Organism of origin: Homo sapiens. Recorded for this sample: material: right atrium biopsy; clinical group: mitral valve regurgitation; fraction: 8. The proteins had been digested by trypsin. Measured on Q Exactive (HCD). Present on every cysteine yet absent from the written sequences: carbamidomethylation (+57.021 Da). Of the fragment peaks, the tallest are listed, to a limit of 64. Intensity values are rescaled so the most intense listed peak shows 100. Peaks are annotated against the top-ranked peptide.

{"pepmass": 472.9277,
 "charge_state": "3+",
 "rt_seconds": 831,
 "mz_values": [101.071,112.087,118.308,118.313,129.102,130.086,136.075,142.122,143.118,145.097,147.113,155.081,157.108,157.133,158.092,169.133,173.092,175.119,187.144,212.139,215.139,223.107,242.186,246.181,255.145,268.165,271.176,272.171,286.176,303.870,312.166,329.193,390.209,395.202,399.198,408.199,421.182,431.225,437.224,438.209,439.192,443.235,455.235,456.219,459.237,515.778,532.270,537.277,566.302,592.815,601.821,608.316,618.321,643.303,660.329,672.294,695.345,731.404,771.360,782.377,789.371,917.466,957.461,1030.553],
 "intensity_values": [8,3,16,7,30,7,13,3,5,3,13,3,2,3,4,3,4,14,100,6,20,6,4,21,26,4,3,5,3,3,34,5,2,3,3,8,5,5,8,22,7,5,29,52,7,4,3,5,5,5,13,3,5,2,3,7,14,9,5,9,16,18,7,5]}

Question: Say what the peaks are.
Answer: 101.071 imm. Q, 129.102 y1-18, 130.086 y1-17, 147.113 y1, 187.144 a2, 215.139 b2, 246.181 y2, 268.165 b3-18, 286.176 b3, 459.237 y8^2+, 515.778 y9^2+, 532.270 y5, 566.302 y10^2+, 592.815 y11-18^2+, 601.821 y11^2+, 643.303 y6-17, 660.329 y6, 771.360 y7-18, 789.371 y7, 917.466 y8, 1030.553 y9

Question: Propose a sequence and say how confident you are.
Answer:
1) TLATIKEQNGDVK [99%]

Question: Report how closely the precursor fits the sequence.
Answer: From the calculated m/z, 472.9279, an error of -0.5 ppm follows.